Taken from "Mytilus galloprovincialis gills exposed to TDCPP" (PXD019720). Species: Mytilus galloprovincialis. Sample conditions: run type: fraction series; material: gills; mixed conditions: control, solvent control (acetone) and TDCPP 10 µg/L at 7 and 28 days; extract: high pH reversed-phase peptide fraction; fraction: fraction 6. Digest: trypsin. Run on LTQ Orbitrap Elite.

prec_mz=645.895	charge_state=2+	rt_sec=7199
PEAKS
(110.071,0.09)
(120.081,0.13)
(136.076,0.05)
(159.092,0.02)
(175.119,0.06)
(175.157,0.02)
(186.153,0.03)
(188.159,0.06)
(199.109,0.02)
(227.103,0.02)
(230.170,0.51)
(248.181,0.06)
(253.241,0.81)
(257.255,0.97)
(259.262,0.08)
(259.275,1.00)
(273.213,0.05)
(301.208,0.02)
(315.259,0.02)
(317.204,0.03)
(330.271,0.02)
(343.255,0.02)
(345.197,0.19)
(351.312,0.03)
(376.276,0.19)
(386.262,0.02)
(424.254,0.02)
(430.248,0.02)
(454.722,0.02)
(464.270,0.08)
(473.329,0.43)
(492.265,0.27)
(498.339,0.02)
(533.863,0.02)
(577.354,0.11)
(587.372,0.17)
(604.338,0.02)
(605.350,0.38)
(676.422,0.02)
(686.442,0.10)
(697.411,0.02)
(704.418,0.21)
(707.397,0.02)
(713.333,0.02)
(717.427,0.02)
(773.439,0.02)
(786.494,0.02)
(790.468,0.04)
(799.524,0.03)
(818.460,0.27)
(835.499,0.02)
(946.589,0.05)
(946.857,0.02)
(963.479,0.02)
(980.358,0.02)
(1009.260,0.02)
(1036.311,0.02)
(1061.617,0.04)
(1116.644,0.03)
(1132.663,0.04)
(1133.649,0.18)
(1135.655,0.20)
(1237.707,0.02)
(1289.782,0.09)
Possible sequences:
* [TMT6plex]-DFLVNPK[TMT6plex], high
Chemical formula: C55[13C]8H101N11[15N]2O15
Cleavages seen: 6 of 6
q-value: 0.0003
Measured neutral mass: 1289.775 Da
Peak labels: cleaved tag = 230.170, y2 = 473.329, b3 = 605.350, b5 = 818.460, b2 = 492.265, b4 = 704.418, y1 = 376.276, b1 = 345.197, y3 = 587.372, imm F = 120.081, a3 = 577.354, y4 = 686.442, a2 = 464.270, y6 = 946.589, a5 = 790.468, y5 = 799.524, a1 = 317.204, a4 = 676.422, int. LVNP = 424.254